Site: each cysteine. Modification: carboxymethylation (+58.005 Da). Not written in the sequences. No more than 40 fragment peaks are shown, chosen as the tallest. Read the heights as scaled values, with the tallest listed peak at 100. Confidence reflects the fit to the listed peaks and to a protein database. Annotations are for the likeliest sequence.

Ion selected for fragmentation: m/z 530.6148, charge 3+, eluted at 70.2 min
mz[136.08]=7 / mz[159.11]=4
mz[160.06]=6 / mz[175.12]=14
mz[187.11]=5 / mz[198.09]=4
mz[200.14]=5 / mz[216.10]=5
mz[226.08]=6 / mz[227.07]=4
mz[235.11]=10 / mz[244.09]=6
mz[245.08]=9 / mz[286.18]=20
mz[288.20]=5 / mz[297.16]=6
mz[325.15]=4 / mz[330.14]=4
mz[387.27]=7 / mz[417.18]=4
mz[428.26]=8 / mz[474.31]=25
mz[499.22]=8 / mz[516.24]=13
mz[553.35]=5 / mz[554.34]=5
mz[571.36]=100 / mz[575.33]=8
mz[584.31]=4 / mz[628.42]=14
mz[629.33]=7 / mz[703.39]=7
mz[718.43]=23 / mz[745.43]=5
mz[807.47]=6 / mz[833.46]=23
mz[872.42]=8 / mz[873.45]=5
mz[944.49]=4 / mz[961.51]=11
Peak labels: 175.12 (y1 +R), 288.20 (y2 +L), 387.27 (y3 +V), 474.31 (y4 +S), 571.36 (y5 +P), 286.18 (y5²⁺), 718.43 (y6 +F), 833.46 (y7 +D), 961.51 (y8 +Q), 187.11 (b2 +VS), 516.24 (b5 +SQN), 629.33 (b6 +I), 872.42 (b8 +QD), 553.35 (y5-H2O), 554.34 (y5-NH3), 944.49 (y8-NH3), 499.22 (b5-NH3), 159.11 (a2), 198.09 (int. SQ-H2O), 216.10 (int. SQ), 244.09 (int. QD), 330.14 (int. SQN), 417.18 (int. SSQN)
ID: VSSQNIQDFPSVLR
Certainty: 0.99
Modifications: none
Calculated mass: 1588.8209 Da
Mass error: +1.0 ppm
Cleavages seen: 10 of 13
Measured neutral mass: 1588.823 Da
Stretches of unproven order: V1-S2, S3-N5

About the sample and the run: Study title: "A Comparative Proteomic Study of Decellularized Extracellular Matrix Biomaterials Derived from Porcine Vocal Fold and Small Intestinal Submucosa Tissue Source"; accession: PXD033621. Sampled organism(s): Sus scrofa. For digestion, trypsin was used. Mass spectrometer used: Orbitrap Fusion.